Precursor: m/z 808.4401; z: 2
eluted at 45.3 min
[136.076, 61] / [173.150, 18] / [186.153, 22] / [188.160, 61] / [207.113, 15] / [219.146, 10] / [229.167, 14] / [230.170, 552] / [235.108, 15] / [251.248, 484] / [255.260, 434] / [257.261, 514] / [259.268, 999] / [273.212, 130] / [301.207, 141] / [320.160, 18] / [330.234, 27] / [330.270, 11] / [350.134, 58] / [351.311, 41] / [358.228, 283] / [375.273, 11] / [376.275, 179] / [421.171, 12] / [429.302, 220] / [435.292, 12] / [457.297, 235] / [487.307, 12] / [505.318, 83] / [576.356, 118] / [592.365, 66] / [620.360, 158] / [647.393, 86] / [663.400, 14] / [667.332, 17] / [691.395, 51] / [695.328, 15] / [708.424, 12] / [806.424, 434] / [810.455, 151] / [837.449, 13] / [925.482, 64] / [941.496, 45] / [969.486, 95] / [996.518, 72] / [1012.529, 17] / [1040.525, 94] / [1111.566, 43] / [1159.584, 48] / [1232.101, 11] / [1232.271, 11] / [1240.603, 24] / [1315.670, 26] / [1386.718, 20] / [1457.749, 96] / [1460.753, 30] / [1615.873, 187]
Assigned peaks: y1 +K(+229.16) at 376.275; y2 +E at 505.318; y3 +A at 576.356; y4 +A at 647.393; y5 +Y at 810.455; y6 +D at 925.482; y7 +A at 996.518; y8 +Y at 1159.584; y10 +GV at 1315.670; b1 +(+229.16)-A at 301.207; b2 +G at 358.228; b3 +V at 457.297; b4 +Y at 620.360; b5 +A at 691.395; b6 +D at 806.424; b7 +Y at 969.486; b8 +A at 1040.525; b9 +A at 1111.566; b10 +E at 1240.603; y2-H2O at 487.307; a1 at 273.212; a2 at 330.234; a3 at 429.302; a4 at 592.365; a5 at 663.400; a7 at 941.496; a8 at 1012.529; parent at 1615.873; int. YA-CO at 207.113; int. YA at 235.108; int. GVY at 320.160; int. YAD at 350.134; int. ADYA at 421.171; Imm-Y at 136.076; cleaved tag at 230.170
What it could be:
1. (+229.16)-AGVYADYAAEK(+229.16) | very strong, 99%
PTMs: a TMT 6/10/11-plex tag on the N-terminus and a TMT 6/10/11-plex tag on K11; Elemental formula: C68[13C]8H116N14[15N]2O22; Calculated mass: 1614.8659 Da; Precursor error: -0.2 ppm; Bond coverage: 10 of 10; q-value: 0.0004; Source protein: Late embryogenesis abundant protein ECP63-like domain-containing protein (KIW84_031478, A0A9D4XRX4); Protein positions: 125-135; Order taken from the database: none

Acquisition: The specimen is from Lathyrus oleraceus subsp. oleraceus. Sample conditions: material: seed protein isolate. Digestion enzyme: trypsin. Measurements were performed with Q Exactive as the instrument.